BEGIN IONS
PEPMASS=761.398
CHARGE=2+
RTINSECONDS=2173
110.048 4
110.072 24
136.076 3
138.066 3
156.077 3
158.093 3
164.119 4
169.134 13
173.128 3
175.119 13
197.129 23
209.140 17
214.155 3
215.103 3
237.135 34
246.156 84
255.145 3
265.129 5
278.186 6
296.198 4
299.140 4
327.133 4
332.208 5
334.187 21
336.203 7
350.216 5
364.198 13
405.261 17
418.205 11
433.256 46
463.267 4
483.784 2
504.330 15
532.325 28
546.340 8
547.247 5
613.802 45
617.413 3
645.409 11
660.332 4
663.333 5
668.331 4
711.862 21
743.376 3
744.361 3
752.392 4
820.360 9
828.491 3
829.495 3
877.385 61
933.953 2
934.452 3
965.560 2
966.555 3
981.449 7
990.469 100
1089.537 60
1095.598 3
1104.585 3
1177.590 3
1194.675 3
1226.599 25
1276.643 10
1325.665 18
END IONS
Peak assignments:
m/z 175.119: y1 +R
m/z 246.156: y2 +A
m/z 418.205: y4 +GD
m/z 547.247: y5 +E
m/z 660.332: y6 +L
m/z 820.360: y7 +C(cam)
m/z 877.385: y8 +G
m/z 990.469: y9 +I
m/z 1089.537: y10 +V
m/z 1226.599: y11 +H
m/z 613.802: y11++
m/z 1325.665: y12 +V
m/z 663.333: y12++
m/z 711.862: y13++ +P
m/z 197.129: b2 +VP
m/z 296.198: b3 +V
m/z 433.256: b4 +H
m/z 532.325: b5 +V
m/z 645.409: b6 +I
m/z 1104.585: b10
m/z 1276.643: b12 +GD
m/z 158.093: y1-NH3
m/z 278.186: b3-H2O
m/z 169.134: a2
m/z 405.261: a4
m/z 504.330: a5
m/z 617.413: a6
m/z 752.392: parent-H2O++
m/z 209.140: int(VH-CO)
m/z 237.135: int(VH)
m/z 334.187: int(PVH)
m/z 336.203: int(VHV)
m/z 546.340: int(PVHVI)
m/z 110.072: imm(H)
Assignment: VPVHVIGC(cam)LEGDAR - near certain, 99%
PTMs: carbamidomethylation on C8; Molecular formula: C65H108N20O20S; Calculated monoisotopic mass: 1520.7769 Da; Cleavages seen: 12 of 13; Protein: Oxidoreductase (FRAAL6601, Q0RBG2); Protein positions: 114-127

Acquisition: Taxon: Frankia alni ACN14a. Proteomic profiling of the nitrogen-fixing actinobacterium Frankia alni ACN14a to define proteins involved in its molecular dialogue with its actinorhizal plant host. The sample: strain: ACN14a. The peptides result from digestion with trypsin. Measured on Q Exactive.